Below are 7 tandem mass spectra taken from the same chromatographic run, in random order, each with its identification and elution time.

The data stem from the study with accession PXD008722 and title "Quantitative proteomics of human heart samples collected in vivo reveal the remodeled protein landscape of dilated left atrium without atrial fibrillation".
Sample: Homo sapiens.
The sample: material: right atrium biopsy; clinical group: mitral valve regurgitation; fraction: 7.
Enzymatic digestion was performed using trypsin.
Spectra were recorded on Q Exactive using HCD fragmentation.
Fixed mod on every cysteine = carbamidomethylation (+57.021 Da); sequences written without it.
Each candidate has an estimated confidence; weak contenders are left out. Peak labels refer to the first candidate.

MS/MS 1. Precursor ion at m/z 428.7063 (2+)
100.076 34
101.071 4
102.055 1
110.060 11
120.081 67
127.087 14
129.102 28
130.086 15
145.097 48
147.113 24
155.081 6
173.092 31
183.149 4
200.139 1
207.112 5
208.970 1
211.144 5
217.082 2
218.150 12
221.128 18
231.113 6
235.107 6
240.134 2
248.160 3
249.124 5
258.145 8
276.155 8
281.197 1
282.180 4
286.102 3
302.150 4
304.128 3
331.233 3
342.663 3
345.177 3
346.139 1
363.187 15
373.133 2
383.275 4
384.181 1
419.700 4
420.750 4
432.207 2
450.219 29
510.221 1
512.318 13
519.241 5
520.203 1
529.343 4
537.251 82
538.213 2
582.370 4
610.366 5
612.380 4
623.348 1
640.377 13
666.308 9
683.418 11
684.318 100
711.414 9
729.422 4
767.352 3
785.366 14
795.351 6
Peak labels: y1 +K (147.113); y2 +E (276.155); y3 +S (363.187); y4 +S (450.219); y5 +S (537.251); y6 +F (684.318); y6^2+ (342.663); y7 +T (785.366); b2 +AT (173.092); y1-H2O (129.102); y1-NH3 (130.086); y2-H2O (258.145); y3-H2O (345.177); y4-H2O (432.207); y5-H2O (519.241); y6-H2O (666.308); y7-H2O (767.352); y7-H2O^2+ (384.181); b2-H2O (155.081); b3-H2O (302.150); a2 (145.097); precursor-H2O^2+ (419.700); FS-CO internal (207.112); SE internal (217.082); TF-CO internal (221.128); TF-H2O internal (231.113); FS internal (235.107); TF internal (249.124); E immonium (102.055); F immonium (120.081)
Rank 1: ATFSSSEK
How sure: high
Retention time: 7.5 min

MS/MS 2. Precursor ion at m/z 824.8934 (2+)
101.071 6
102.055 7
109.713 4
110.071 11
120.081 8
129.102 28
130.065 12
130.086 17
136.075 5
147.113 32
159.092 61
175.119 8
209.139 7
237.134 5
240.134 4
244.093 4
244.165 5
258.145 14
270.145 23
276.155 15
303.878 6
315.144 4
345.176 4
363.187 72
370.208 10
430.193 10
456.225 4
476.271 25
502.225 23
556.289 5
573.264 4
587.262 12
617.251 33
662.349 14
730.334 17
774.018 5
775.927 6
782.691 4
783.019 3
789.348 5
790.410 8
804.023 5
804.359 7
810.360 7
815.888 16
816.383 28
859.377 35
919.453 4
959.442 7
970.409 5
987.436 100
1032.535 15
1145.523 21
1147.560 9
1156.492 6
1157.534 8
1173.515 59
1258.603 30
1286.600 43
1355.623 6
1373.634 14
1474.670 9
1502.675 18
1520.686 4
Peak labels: y1 +K (147.113); y2 +E (276.155); y3 +S (363.187); y4 +I (476.271); y5 +W (662.349); y6 +Q (790.410); y7 +E (919.453); y8 +L (1032.535); y9 +D (1147.560); b4 (502.225); b5 +D (617.251); b6 +L (730.334); b7 +E (859.377); b7^2+ (430.193); b8 +Q (987.436); b9 +W (1173.515); b9^2+ (587.262); b10 +I (1286.600); b11 +S (1373.634); b12 +E (1502.675); y1-H2O (129.102); y1-NH3 (130.086); y2-H2O (258.145); y3-H2O (345.176); y12-H2O (1474.670); b8-NH3 (970.409); b9-NH3 (1156.492); b11-H2O (1355.623); a8 (959.442); a9 (1145.523); a10 (1258.603); precursor-H2O^2+ (815.888); precursor-NH3^2+ (816.383); QW internal (315.144); Q immonium (101.071); E immonium (102.055); W immonium (159.092)
Rank 1: RETDDLEQWISEK
How sure: high
Retention time: 42.3 min

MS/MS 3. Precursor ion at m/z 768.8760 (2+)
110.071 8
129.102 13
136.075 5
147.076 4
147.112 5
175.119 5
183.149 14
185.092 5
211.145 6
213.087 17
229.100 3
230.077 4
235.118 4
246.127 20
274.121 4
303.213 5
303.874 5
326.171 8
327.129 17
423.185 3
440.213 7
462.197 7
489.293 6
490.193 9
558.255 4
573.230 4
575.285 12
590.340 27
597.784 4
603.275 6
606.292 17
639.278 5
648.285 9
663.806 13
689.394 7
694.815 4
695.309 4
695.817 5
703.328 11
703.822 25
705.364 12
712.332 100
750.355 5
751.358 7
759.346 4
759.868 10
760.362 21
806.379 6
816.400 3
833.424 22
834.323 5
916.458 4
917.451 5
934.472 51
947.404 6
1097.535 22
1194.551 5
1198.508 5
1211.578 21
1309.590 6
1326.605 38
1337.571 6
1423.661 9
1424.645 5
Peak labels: y1 +K (147.112); y2 +R (303.213); y3 +W (489.293); y4 +T (590.340); y5 +D (705.364); y6 +Q (833.424); y7 +T (934.472); y8 +Y (1097.535); y9 +N (1211.578); y9^2+ (606.292); y10 +D (1326.605); y10^2+ (663.806); y11 +P (1423.661); y11^2+ (712.332); b2 +LP (211.145); b3 +D (326.171); b4 +N (440.213); b5 +Y (603.275); b8 +TQD (947.404); b11^2+ +TWR (695.817); y1-H2O (129.102); y6-NH3 (816.400); y7-H2O (916.458); y7-NH3 (917.451); y9-NH3 (1194.551); y9-NH3^2+ (597.784); y11-H2O^2+ (703.328); y11-NH3^2+ (703.822); b4-NH3 (423.185); a2 (183.149); a5 (575.285); precursor-H2O^2+ (759.868); precursor-NH3^2+ (760.362); PD-CO internal (185.092); PD internal (213.087); DN internal (230.077); PDN internal (327.129); PDNY internal (490.193); Y immonium (136.075)
Rank 1: LPDNYTQDTWRK
How sure: high
Retention time: 26.0 min

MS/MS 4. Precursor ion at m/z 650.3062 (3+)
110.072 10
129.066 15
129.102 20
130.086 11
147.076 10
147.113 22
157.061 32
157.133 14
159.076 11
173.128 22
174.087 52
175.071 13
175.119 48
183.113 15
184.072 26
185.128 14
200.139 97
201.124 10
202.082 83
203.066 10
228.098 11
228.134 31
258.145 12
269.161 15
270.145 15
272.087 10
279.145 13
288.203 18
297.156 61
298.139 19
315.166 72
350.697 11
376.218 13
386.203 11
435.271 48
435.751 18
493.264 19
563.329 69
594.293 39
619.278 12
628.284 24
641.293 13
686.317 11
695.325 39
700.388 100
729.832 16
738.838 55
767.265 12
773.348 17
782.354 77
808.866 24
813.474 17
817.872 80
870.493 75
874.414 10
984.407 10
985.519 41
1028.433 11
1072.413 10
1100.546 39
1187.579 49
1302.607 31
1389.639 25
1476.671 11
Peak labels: y1 +R (175.119); y2 +L (288.203); y3 +F (435.271); y4 +Q (563.329); y5 +H (700.388); y5^2+ (350.697); y6 +L (813.474); y7 +G (870.493); y7^2+ (435.751); y8 +D (985.519); y8^2+ (493.264); y9 +D (1100.546); y10 +S (1187.579); y10^2+ (594.293); y11 +D (1302.607); y12 +S (1389.639); y12^2+ (695.325); y13 +S (1476.671); y13^2+ (738.838); y14^2+ +S (782.354); y15^2+ +A (817.872); y16^2+ +I (874.414); b2 +NS (202.082); b3 +I (315.166); b4 +A (386.203); y12-H2O^2+ (686.317); y13-H2O^2+ (729.832); y14-H2O^2+ (773.348); y15-H2O^2+ (808.866); b2-H2O (184.072); b3-H2O (297.156); b3-NH3 (298.139); a2 (174.087); SS-CO internal (147.076); SS-H2O internal (157.061); IA-CO internal (157.133); AS internal (159.076); SI-CO internal (173.128); SS internal (175.071); SI-H2O internal (183.113); IA internal (185.128); SI internal (201.124); SD internal (203.066); H immonium (110.072)
Rank 1: NSIASSSDSDDGLHQFLR
How sure: high
Retention time: 37.6 min

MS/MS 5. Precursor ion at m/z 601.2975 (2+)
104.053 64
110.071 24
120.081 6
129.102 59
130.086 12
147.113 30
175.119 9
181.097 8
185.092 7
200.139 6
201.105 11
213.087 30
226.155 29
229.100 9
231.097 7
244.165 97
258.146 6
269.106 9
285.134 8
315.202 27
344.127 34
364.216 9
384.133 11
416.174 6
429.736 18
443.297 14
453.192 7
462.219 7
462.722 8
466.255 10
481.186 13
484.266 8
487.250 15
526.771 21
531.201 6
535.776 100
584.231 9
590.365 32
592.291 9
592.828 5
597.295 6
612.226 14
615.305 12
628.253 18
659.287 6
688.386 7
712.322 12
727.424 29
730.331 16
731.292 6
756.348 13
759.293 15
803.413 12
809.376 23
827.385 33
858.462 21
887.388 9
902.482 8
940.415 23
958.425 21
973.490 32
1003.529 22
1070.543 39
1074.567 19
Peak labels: y1 +K (147.113); y2 +P (244.165); y3 +A (315.202); y4 +K (443.297); y5 +F (590.365); y6 +H (727.424); y6^2+ (364.216); y7 +M (858.462); y7^2+ (429.736); y8 +D (973.490); y8^2+ (487.250); y9 +P (1070.543); y9^2+ (535.776); b2 +MP (229.100); b3 +D (344.127); b5 +MH (612.226); b6 +F (759.293); b7 +K (887.388); b8 +A (958.425); y1-H2O (129.102); y1-NH3 (130.086); y2-H2O (226.155); y9-H2O^2+ (526.771); b8-H2O (940.415); a2 (201.105); a5 (584.231); precursor-H2O^2+ (592.291); PD-CO internal (185.092); KA internal (200.139); PD internal (213.087); MH internal (269.106); HF internal (285.134); DMH internal (384.133); MHF internal (416.174); PDMH internal (481.186); HFKA internal (484.266); DMHF internal (531.201); PDMHF internal (628.253); PDMHFK internal (756.348); M immonium (104.053); H immonium (110.071); F immonium (120.081)
Rank 1: MPDMHFKAPK
How sure: high
Retention time: 23.9 min

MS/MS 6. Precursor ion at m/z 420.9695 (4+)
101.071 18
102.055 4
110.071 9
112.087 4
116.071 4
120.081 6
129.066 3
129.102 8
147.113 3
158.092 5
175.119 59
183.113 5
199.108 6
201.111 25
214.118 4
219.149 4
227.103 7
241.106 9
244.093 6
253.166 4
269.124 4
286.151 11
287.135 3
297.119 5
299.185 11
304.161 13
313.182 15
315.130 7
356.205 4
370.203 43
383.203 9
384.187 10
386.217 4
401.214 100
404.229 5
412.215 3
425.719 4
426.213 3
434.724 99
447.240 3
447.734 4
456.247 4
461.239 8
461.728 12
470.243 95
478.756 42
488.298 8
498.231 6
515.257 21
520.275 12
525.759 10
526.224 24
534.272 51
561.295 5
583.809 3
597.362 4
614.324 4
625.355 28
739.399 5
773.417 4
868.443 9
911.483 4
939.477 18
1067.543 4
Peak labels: y1 +R (175.119); y2 +E (304.161); y3 +P (401.214); y3^2+ (201.111); y4 +N (515.257); y5 +V (614.324); b4 (488.298); b5 +H (625.355); b5^2+ (313.182); b6 +N (739.399); b6^2+ (370.203); b7 +E (868.443); b7^2+ (434.724); b8 +A (939.477); b8^2+ (470.243); b9 +Q (1067.543); b9^2+ (534.272); b10^2+ +V (583.809); y1-NH3 (158.092); y2-H2O (286.151); y2-NH3 (287.135); y3-H2O (383.203); y3-NH3 (384.187); y4-NH3 (498.231); b2-NH3 (253.166); b7-H2O^2+ (425.719); b7-NH3^2+ (426.213); b8-H2O^2+ (461.239); b8-NH3^2+ (461.728); b9-NH3^2+ (525.759); a5 (597.362); a8 (911.483); PE-CO internal (199.108); VN internal (214.118); PE internal (227.103); NE internal (244.093); NEA-H2O internal (297.119); NEA internal (315.130); Q immonium (101.071); E immonium (102.055); H immonium (110.071); R-NH3 immonium (112.087); F immonium (120.081)
Rank 1: LRAFHNEAQVNPER
How sure: high
Retention time: 17.2 min

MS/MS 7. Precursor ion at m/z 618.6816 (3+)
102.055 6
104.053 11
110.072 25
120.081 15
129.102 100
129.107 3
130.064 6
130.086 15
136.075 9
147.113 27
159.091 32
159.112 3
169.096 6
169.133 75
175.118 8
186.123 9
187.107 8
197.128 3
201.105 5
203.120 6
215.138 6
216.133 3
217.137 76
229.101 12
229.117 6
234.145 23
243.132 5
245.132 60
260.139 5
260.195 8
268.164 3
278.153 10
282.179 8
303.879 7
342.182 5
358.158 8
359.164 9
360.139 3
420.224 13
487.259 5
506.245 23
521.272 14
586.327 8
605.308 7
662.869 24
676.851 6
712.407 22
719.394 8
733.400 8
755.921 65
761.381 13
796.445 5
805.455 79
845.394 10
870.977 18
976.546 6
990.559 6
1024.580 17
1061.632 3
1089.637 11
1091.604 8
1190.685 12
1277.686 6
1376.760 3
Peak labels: y1 +K (147.113); y2 +S (234.145); y3 +W (420.224); y4 +T (521.272); y12^2+ (662.869); y13^2+ +V (712.407); y14^2+ +S (755.921); y15^2+ +V (805.455); y16^2+ +M (870.977); b2 +LM (245.132); y1-H2O (129.102); y1-NH3 (130.086); y2-H2O (216.133); y15-H2O^2+ (796.445); a2 (217.137); VS-CO internal (159.112); VS-H2O internal (169.096); PV-CO internal (169.133); VS internal (187.107); PV internal (197.128); IT internal (215.138); M immonium (104.053); W immonium (159.091)
Rank 1: LMVSVSGRPPPVITWSK
How sure: high
Retention time: 48.4 min